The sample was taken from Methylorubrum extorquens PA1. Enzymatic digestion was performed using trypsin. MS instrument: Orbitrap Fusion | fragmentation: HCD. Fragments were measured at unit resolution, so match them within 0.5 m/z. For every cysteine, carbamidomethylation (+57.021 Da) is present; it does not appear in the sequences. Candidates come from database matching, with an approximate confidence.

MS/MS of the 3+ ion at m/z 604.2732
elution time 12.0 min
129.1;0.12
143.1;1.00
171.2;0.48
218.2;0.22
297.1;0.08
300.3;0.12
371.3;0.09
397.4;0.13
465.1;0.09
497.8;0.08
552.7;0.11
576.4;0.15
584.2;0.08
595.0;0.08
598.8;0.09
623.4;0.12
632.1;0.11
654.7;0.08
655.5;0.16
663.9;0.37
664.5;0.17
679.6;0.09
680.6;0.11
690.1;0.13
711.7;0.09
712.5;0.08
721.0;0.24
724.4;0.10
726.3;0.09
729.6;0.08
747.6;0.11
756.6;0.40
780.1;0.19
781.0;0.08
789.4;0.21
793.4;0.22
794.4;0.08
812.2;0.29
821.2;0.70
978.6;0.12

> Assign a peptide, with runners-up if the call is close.
AVEANPNHGQPM(+15.99)SEDAK, 99%

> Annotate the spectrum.
129.1 is y1-H2O | 143.1 is a2 | 171.2 is b2 | 218.2 is y2 | 300.3 is b3 | 371.3 is b4 | 397.4 is y7^2 | 632.1 is b12^2 | 654.7 is y12-H2O^2 | 663.9 is y12^2 | 721.0 is y13^2 | 747.6 is y14-H2O^2 | 756.6 is y14^2 | 793.4 is y7 | 794.4 is y7+i | 821.2 is y15^2

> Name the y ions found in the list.
y2, y7, y12, y13, y14 and y15.

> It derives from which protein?
Glutathione S-transferase (TK0001_2610, A0A2N9APJ6), residues 206 to 222 (shared; other genes: 2).

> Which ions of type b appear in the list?
b2, b3, b4 and b12.